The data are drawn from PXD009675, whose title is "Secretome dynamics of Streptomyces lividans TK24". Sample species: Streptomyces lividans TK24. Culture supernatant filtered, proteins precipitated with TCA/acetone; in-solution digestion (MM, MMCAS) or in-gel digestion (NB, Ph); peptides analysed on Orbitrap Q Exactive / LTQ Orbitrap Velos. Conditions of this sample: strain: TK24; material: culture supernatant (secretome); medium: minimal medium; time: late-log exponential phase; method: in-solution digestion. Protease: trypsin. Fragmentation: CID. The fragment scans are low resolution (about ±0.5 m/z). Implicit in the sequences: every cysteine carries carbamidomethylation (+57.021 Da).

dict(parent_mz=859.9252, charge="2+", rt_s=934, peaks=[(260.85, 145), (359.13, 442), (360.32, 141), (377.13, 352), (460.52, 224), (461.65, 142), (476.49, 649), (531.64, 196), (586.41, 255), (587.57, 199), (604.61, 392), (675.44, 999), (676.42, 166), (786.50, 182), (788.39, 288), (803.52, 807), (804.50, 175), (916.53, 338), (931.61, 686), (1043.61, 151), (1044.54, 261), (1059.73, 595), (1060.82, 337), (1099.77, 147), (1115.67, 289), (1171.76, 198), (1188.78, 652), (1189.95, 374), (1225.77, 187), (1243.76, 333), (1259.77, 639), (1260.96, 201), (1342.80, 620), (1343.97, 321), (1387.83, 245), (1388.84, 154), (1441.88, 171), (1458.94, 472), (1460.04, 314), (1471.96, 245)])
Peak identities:
mz,ion
476.49,y4+
604.61,y5+
675.44,y6+
803.52,y7+
931.61,y8+
1059.73,y9+
1188.78,y10+
1259.77,y11+
1387.83,y12+
1458.94,y13+
460.52,b4+
788.39,b7+
916.53,b8+
1044.54,b9+
1115.67,b10+
1243.76,b11+
1342.80,b12+
1471.96,b13+
786.50,y7-NH3+
1171.76,y10-NH3+
1441.88,y13-NH3+
1225.77,b11-H2O+
676.42,y6+ isotope
804.50,y7+ isotope
1060.82,y9+ isotope
1189.95,y10+ isotope
1260.96,y11+ isotope
1343.97,b12+ isotope
1388.84,y12+ isotope
1460.04,y13+ isotope
ID: IM(ox)AQAEQQQAQVETK (99%)
Modified residues: oxidation on M2 | Formula: C70H119N21O27S | Calculated monoisotopic mass: 1717.8305 Da | Precursor error: +3.1 ppm | Bond coverage: 12 of 14 | Protein: Peptidase (SLIV_17860, A0ABM5R2R7) | Residues: 148-162 | Measured neutral mass: 1717.836 Da | Stretches of unproven order: I1-M2, T14-K15